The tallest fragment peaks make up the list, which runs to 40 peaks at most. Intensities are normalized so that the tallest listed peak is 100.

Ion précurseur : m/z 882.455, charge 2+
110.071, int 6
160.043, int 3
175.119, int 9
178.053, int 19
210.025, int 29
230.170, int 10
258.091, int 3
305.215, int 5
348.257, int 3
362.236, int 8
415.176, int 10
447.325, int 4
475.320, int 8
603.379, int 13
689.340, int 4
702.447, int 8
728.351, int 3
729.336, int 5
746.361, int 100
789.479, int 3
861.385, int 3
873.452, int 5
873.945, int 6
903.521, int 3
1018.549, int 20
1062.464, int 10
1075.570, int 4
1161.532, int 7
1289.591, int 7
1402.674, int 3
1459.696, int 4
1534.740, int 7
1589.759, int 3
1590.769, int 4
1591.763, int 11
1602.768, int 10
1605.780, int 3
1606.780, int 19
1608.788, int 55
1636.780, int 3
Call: (tmtpro)-GIQVSNN(deam)GPC(cam)LGSR
P(correct): 0.99
Formula: C66[13C]7H123N21[15N]2O25S | Cleavages seen: 9 of 13 | Taxon: Mus musculus
Labelled peaks: y1 175.119, y6 689.340, y7 746.361, y8 861.385, y10 1062.464, y11 1161.532, y12 1289.591, y13 1402.674, b1 362.236, b2 475.320, b3 603.379, b4 702.447, b5 789.479, b6 903.521, b7 1018.549, b8 1075.570, y7-H2O 728.351, y7-NH3 729.336, a2 447.325, prec-H2O²⁺ 873.452, prec-NH3²⁺ 873.945, PC(cam) internal 258.091, intact tag 305.215

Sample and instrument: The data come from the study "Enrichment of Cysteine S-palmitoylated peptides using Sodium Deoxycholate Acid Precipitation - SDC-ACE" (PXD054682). The study covers Acyrthosiphon pisum and Mus musculus. Carbonate membrane enrichment, NEM blocking of free cysteines, Lys-C/trypsin digestion, TMTpro labelling, SDC acid precipitation, DTT de-palmitoylation and iodoacetamide alkylation, high-pH RP fractionation into 20 fractions; nanoLC C18, Orbitrap Exploris 480, HCD. Conditions of this sample: material: tissue membrane protein fraction (pooled TMT mix of six tissues); tmt channels: kidney, heart, brain, liver, brown adipose tissue, white adipose tissue (2 replicates each), tissue mixture; extract: SDC-ACE enriched de-palmitoylated peptides; method: TMTpro labelling, high pH RP fractionation, Orbitrap Exploris 480, HCD; fraction: high pH fraction 05. Digestion was done with trypsin. Fragmentation type: HCD.